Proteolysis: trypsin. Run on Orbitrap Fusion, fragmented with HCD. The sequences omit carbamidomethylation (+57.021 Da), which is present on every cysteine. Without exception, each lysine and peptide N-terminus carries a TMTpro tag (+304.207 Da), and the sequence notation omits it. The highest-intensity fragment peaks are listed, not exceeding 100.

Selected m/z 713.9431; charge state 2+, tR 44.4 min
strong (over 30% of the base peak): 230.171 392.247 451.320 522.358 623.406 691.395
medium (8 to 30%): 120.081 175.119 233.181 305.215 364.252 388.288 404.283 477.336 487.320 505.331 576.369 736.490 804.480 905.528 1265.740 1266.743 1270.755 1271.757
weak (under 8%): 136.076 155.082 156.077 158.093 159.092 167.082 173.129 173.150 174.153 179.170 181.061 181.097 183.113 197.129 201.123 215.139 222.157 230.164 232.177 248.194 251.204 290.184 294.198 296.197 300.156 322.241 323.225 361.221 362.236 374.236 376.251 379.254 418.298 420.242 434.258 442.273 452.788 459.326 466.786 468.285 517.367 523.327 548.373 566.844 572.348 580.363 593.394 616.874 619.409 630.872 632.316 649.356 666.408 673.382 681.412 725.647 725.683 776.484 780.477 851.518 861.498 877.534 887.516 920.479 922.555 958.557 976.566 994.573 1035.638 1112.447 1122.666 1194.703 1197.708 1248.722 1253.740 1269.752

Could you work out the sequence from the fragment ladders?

The precursor at m/z 713.9431 with charge 2+ has a neutral mass of 1425.872 Da.

Reading the y ions from the C-terminus, with water plus a proton (19.018) as the start:
y1 451.320: +432.302 = K(+304.21)
y2 522.358: +71.038 = A
y3 623.406: +101.048 = T
y4 736.490: +113.084 = L/I
y5 851.518: +115.028 = D
y6 922.555: +71.037 = A
y7 1035.638: +113.083 = L/I
Gap between the last y ion and the whole peptide (MH+): 391.24 = S with the terminal +304.21

b-ion ladder, read starting at the N-terminus, from a single proton (1.007):
b1 392.247: +391.240 = S with the terminal +304.21
b2 505.331: +113.084 = L/I
b3 576.369: +71.038 = A
b4 691.395: +115.026 = D
b5 804.480: +113.085 = L/I
b6 905.528: +101.048 = T
b7 976.566: +71.038 = A
The gap from the last b ion to the whole peptide (MH+, less water) is 432.30, which corresponds to K(+304.21)

SLADITAK is the matched peptide, and its calculated mass is 1425.869 Da. Caveat: nothing in these steps tells L from I.

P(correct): 99%
Explained peaks: 691.395 = b4; 451.320 = y1; 392.247 = b1; 522.358 = y2; 623.406 = y3; 505.331 = b2; 305.215 = intact tag; 736.490 = y4; 804.480 = b5; 576.369 = b3; 905.528 = b6; 364.252 = a1; 487.320 = b2-H2O; 477.336 = a2; 851.518 = y5; 976.566 = b7; 887.516 = b6-H2O; 922.555 = y6; 958.557 = b7-H2O; 1035.638 = y7; 776.484 = a5; 548.373 = a3; 197.129 = int IT-H2O; 300.156 = int LAD; 673.382 = b4-H2O; 215.139 = int IT; 877.534 = a6